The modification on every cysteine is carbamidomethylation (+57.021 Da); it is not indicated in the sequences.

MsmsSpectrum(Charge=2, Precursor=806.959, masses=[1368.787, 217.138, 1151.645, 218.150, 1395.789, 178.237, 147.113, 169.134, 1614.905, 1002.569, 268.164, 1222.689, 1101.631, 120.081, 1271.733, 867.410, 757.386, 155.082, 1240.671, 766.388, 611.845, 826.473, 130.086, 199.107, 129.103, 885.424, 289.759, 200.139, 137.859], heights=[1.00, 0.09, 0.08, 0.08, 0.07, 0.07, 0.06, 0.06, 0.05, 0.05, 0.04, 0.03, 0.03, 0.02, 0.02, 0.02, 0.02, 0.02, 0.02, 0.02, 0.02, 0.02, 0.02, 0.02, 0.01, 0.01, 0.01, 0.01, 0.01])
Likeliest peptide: LMPGLVGLRDTLEAK
Est. probability: 90%
PTMs: none; Molecular formula: C71H125N19O21S; Calculated mass: 1611.9018 Da; Explained intensity: 73%; Neutral mass: 1611.903 Da; Order taken from the database: L1-M2, G4-L5, G7-E13
Assignments: y1 at 147.113 | y2 at 218.150 | y9 at 1002.569 | y10 at 1101.631 | y12 at 1271.733 | y13 at 1368.787 | y1-H2O at 129.103 | y1-NH3 at 130.086 | y2-H2O at 200.139 | a2 at 217.138 | internal PG at 155.082 | internal PGL at 268.164

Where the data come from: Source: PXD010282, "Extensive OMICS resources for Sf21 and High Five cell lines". The study covers Spodoptera frugiperda and Trichoplusia ni. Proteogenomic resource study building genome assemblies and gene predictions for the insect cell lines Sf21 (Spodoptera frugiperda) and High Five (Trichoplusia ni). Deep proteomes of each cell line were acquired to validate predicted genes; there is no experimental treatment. Sample conditions: strain: High Five; material: cells; extract: tryptic peptides, high pH reversed-phase prefractionated; method: MaxQuant Andromeda peak list, HCD FTMS. Enzymatic digestion was performed using trypsin. The peak lists were processed by MaxQuant, which moves fragments of known charge to their 1+ m/z.